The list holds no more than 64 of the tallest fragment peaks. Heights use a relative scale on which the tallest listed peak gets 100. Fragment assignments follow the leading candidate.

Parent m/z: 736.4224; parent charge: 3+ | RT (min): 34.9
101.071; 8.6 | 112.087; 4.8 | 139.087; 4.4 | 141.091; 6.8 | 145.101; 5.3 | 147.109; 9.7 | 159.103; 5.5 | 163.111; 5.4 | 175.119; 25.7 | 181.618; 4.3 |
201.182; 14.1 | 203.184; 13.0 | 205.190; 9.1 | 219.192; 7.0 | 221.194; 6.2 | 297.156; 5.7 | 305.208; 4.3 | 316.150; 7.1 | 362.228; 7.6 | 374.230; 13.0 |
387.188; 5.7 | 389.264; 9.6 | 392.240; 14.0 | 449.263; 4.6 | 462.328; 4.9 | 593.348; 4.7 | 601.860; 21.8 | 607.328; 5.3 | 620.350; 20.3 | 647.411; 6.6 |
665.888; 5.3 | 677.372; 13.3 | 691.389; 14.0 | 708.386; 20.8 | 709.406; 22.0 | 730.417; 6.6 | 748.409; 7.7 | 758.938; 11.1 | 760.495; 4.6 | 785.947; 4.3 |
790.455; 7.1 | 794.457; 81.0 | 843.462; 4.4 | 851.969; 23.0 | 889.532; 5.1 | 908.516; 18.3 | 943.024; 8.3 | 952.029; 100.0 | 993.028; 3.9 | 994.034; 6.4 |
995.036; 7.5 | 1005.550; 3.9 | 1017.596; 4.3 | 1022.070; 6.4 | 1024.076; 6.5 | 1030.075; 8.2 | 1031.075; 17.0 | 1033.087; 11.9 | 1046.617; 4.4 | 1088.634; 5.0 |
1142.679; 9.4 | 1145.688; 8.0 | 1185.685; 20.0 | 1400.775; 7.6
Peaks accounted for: 175.119 -> y(1), 601.860 -> y(7)(2+), 665.888 -> y(8)(2+), 709.406 -> y(9)(2+), 758.938 -> y(10)(2+), 794.457 -> y(11)(2+), 851.969 -> y(12)(2+), 908.516 -> y(13)(2+), 392.240 -> b(1), 620.350 -> b(3), 691.389 -> b(4), 790.455 -> b(5), 1005.550 -> b(7), 889.532 -> y(4)-17, 1017.596 -> y(5)-17, 1088.634 -> y(6)-17, 1185.685 -> y(7)-17, 593.348 -> y(7)-17(2+), 1400.775 -> y(9)-17, 785.947 -> y(11)-17(2+), 843.462 -> y(12)-17(2+), 730.417 -> prec-18(3+), 297.156 -> QPA internal, 101.071 -> imm(Q), 112.087 -> imm(R-17)
ID: (itraq8)-SLDAVSQPAQE(cam)LK(itraq8)R
Probability correct: 45%

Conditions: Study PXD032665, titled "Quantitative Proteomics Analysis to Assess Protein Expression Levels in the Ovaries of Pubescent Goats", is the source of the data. Organism(s): Capra hircus. Sample conditions: strain: Anhui white goat; material: ovary; itraq mix: prepubertal and pubertal ovaries. Peptides were produced with trypsin as the protease. MS/MS acquired on Q Exactive HF.